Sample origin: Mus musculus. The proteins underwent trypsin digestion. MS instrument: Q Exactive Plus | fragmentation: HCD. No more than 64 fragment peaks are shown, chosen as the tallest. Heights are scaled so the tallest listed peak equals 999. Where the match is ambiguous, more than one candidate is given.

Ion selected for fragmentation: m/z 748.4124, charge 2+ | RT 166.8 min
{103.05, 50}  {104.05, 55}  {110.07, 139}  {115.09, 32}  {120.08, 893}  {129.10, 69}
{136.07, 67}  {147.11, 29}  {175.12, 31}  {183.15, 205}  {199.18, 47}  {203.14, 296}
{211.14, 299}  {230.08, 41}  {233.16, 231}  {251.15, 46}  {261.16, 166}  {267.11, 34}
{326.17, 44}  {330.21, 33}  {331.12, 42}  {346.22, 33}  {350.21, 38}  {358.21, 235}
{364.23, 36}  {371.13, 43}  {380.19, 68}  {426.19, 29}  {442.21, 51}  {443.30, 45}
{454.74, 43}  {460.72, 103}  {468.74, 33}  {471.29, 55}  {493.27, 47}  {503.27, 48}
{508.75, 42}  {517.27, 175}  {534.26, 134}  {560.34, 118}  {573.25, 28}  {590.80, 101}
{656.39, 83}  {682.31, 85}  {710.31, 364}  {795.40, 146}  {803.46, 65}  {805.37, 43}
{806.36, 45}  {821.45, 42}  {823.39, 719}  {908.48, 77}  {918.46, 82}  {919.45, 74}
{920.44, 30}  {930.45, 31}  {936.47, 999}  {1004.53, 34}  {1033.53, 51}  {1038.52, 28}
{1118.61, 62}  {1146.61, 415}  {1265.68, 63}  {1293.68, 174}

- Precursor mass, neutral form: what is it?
  It is 1494.810 Da, since (m/z − 1.00728) × 2 gives that value.

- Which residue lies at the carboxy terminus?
  Alanine, symbol A.

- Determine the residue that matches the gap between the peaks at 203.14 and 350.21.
  Observed difference: 147.07. Matching residue: phenylalanine (F). Residue mass: 147.07.

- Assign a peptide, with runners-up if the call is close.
  1. DNTIEHLLPLFLA 99%

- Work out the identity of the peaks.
  110.07: immonium H
120.08: immonium F
183.15: internal LP-CO
203.14: y2
211.14: internal LP
230.08: b2
233.16: internal LF-CO
251.15: internal HL
261.16: internal LF
267.11: internal EH
331.12: b3
350.21: y3
358.21: internal PLF
364.23: internal HLL
380.19: internal IEH
426.19: b4-H2O
468.74: b8(2+)
471.29: internal LPLF
493.27: internal IEHL
508.75: b9-NH3(2+)
517.27: b9(2+)
560.34: y5
573.25: b5
682.31: a6
710.31: b6
795.40: a7
806.36: b7-NH3
823.39: b7
908.48: a8
918.46: b8-H2O
919.45: b8-NH3
936.47: b8
1033.53: b9
1118.61: a10
1146.61: b10
1265.68: a11
1293.68: b11

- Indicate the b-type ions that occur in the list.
  b2, b3, b5, b6, b7, b8, b9, b10 and b11.

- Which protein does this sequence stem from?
  Serine/threonine-protein phosphatase 2A 65 kDa regulatory subunit A alpha isoform (Ppp2r1a, Q76MZ3), residues 359 to 371.